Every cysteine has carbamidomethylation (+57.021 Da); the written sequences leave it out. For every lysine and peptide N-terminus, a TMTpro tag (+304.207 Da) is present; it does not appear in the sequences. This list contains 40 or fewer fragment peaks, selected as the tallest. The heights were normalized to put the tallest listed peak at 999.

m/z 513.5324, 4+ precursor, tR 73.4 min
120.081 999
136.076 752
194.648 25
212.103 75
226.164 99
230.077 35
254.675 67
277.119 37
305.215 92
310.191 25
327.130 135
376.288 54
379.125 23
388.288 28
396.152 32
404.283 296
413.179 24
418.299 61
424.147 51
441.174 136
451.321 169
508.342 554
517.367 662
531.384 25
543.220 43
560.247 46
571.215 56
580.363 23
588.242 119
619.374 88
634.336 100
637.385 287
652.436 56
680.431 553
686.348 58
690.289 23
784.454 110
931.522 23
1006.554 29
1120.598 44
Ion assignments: imm. F (120.081), imm. Y (136.076), int. PN (212.103), y1 2+ (226.164), int. ND (230.077), y2 2+ (254.675), int. FE (277.119), cleaved tag (305.215), y3-H2O 2+ (310.191), int. PND (327.130), a1 (376.288), b1 (404.283), int. PNDN (441.174), y1 (451.321), y2 (508.342), b2 (517.367), int. PNDNF (588.242), y3-H2O (619.374), y3 (637.385), a3 (652.436), b3 (680.431), y9 2+ (686.348), y4 (784.454), y5 (931.522), b6 (1006.554), b7 (1120.598)
Peptide candidates: {"VLYPNDNFFEGK": "99%"}
Mods: only the fixed ones
Theoretical neutral mass: 2050.1021 Da
Share of listed intensity explained: 91%
Bond coverage: 9 of 11
Precursor neutral mass: 2050.100 Da
Order not shown by the fragments: P4-D6

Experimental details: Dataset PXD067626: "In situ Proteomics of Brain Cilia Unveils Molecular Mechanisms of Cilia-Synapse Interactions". Species of origin: Mus musculus. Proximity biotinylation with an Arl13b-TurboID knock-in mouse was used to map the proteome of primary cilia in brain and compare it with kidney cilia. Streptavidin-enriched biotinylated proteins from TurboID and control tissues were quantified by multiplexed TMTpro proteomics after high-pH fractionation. Experimental condition: extract: streptavidin-enriched biotinylated proteins; fraction: fraction 7. The peptides come from proteins digested with trypsin. Ion dissociation was performed by HCD.